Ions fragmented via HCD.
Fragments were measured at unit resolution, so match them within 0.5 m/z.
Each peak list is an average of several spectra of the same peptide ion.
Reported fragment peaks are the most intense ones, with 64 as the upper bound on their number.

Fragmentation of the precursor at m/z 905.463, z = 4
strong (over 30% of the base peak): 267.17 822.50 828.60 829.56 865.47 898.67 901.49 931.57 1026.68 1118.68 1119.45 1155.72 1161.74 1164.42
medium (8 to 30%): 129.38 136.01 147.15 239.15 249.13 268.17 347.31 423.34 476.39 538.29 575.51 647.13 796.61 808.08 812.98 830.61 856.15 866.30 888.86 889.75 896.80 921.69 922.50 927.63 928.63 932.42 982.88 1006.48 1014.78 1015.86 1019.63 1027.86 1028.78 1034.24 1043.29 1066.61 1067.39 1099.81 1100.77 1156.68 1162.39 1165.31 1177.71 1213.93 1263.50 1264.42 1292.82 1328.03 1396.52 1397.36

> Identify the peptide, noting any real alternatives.
HEGVDIVVIRENTEGEYSGLEHEVVPGVVESLK (confidence 0.99)

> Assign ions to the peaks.
136.01 = Y immonium, 147.15 = y1, 239.15 = a2, 249.13 = b2-H2O, 267.17 = b2, 347.31 = y3, 423.34 = b4, 476.39 = y4, 538.29 = b5, 575.51 = y5, 647.13 = y12++, 796.61 = b14++ or y15++, 822.50 = b22+++, 828.60 = y8, 829.56 = y8 isotope, 865.47 = b23+++, 889.75 = b16++, 921.69 = y17++, 927.63 = y9, 928.63 = y9 isotope, 931.57 = b25+++, 982.88 = b27+++, 1014.78 = y19++ or b18++, 1015.86 = b28+++, 1026.68 = y10, 1034.24 = b19-H2O++, 1043.29 = b19++, 1066.61 = y29+++, 1099.81 = b20++, 1118.68 = b10, 1155.72 = y11, 1156.68 = y11 isotope, 1161.74 = y32+++, 1164.42 = b21++, 1177.71 = y22-H2O++, 1292.82 = y12, 1396.52 = b25++